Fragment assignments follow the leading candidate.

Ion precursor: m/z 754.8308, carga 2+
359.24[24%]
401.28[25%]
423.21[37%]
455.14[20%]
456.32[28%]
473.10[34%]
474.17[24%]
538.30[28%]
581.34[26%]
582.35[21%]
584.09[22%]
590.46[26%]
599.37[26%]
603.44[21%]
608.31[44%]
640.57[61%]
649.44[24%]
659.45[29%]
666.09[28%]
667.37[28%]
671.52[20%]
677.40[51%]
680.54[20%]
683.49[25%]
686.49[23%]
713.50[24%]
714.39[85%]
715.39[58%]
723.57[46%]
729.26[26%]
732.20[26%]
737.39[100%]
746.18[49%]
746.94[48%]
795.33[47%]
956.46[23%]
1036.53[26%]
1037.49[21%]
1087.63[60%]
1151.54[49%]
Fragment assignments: 423.21 is y3; 538.30 is y4; 667.37 is y5; 795.33 is y6; 1036.53 is y8; 1151.54 is y9; 640.57 is y10++; 473.10 is b4; 714.39 is b6; 455.14 is b4-H2O; 456.32 is b4-NH3; 746.18 is precursor-H2O++; 1037.49 is y8 iso1
Proposed peptides:
* NDKDQIQEDM(+15.99)EK - high, 99%
Modified residues: oxidation on M10
Chemical formula: C59H97N17O27S
Monoisotopic mass: 1507.6461 Da
Share of listed intensity explained: 37%
Bonds covered: 7 of 11
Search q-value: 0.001
Neutral mass: 1507.647 Da

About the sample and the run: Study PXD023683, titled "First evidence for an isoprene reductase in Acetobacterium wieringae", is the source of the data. Experimental condition: organism: enrichment culture (Acetobacterium wieringae and Comamonas sp.); material: cells; medium: H2/bicarbonate minimal medium; treatment: no isoprene; time: 10 days. Proteins were proteolysed with trypsin. Acquisition: HCD on Orbitrap Fusion Lumos. Expect fragment mass errors of up to 0.5 m/z.